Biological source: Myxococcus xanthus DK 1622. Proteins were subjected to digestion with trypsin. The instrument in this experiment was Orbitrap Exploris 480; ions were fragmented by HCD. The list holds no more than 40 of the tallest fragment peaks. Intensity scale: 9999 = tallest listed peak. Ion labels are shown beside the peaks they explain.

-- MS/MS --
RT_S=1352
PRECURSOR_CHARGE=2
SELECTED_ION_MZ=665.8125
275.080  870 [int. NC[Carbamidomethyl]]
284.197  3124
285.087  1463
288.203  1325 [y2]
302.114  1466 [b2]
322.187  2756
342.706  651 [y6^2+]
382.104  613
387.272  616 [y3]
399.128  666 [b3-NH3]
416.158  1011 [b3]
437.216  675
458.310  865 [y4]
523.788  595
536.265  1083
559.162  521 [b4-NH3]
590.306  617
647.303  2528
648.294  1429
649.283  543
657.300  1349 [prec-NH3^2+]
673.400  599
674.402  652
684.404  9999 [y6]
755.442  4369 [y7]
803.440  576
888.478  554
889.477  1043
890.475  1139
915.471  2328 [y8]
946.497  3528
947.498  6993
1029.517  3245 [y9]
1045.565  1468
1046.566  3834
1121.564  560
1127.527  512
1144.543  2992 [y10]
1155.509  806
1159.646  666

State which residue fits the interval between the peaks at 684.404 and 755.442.
A residue mass of 71.037, that of alanine (A), matches the observed gap of 71.038.

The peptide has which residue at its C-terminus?
R (arginine).

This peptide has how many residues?
The peptide has 11 residues.

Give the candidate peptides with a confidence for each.
WDNC[Carbamidomethyl]APEAVLR (prob. 0.99)
Probably mixed in: VAIVGSEQASVLR [z=2] - b3 284.197, y6 673.400, y8 889.477, y9 946.497, y10 1045.565